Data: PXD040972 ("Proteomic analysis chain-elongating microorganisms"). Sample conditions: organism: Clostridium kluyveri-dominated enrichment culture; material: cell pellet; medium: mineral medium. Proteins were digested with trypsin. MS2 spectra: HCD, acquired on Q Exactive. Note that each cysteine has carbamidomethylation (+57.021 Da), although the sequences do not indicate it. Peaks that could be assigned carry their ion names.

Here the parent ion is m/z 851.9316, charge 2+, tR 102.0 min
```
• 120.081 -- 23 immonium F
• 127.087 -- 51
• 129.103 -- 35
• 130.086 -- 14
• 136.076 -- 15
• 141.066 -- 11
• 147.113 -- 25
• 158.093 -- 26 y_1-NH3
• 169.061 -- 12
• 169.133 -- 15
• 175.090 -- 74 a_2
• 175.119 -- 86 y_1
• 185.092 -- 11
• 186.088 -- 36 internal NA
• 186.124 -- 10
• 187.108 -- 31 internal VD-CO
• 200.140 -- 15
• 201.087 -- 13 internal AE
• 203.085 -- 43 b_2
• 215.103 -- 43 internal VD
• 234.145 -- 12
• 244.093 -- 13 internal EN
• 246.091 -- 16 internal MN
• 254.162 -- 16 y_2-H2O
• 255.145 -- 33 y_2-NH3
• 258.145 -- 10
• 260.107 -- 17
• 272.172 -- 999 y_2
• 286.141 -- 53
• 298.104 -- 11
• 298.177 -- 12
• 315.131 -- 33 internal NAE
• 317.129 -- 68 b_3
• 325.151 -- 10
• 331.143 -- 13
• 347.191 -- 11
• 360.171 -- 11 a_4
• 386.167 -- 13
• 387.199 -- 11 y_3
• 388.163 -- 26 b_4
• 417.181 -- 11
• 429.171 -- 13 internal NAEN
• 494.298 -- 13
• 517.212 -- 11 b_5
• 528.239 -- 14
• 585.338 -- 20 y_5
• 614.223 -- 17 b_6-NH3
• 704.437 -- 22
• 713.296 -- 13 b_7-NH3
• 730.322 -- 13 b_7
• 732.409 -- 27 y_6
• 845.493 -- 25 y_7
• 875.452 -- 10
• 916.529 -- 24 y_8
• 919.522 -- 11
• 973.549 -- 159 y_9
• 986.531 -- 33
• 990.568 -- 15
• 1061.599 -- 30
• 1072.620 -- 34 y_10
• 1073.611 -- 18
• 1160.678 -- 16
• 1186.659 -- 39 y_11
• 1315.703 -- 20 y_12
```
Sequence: AMNAENVGALFVVDPR
ID confidence: 0.99
Lower-ranked matches: n/a
Precursor mass error: -1.3 ppm | Explained intensity: 78% | Observed mass: 1701.849 Da | Residues whose order the peaks leave open: A1-M2